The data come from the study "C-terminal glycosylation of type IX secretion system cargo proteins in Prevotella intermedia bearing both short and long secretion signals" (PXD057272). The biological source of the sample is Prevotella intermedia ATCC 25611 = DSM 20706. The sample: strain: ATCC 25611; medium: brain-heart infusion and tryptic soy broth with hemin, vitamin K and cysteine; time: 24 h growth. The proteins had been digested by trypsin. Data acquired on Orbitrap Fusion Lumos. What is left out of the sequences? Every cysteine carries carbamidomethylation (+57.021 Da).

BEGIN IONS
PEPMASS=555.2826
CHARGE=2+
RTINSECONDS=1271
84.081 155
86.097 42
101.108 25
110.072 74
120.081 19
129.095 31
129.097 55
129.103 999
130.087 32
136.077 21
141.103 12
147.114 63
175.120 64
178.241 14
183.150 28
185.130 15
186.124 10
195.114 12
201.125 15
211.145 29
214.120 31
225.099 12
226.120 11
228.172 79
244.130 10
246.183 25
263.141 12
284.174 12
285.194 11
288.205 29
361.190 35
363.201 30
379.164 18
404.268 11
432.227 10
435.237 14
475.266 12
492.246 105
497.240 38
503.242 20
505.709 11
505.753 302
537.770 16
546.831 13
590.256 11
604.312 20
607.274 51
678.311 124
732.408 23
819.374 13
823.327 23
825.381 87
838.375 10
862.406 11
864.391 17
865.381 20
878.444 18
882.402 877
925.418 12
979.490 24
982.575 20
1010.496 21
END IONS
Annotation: imm. K-NH3 (84.081), imm. K (101.108), imm. F (120.081), y1+ (175.120), int KG (186.124), b2-NH3+ (211.145), b2+ (228.172), b3+ (285.194), y3+ (363.201), y4+ (492.246), y9-NH3++ (497.240), y9++ (505.753), y5+ (607.274), y6+ (678.311), y7+ (825.381), y8-H2O+ (864.391), y8-NH3+ (865.381), y8+ (882.402), y9+ (1010.496)
Best match: VKGFADETSR
Confidence in the match: high
Modifications: none
Theoretical neutral mass: 1108.5513 Da
Precursor error: -0.6 ppm
Intensity explained: 52%
Backbone bonds with an ion: 8 of 9
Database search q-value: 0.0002
Measured neutral mass: 1108.551 Da
Order not shown by the fragments: T8-S9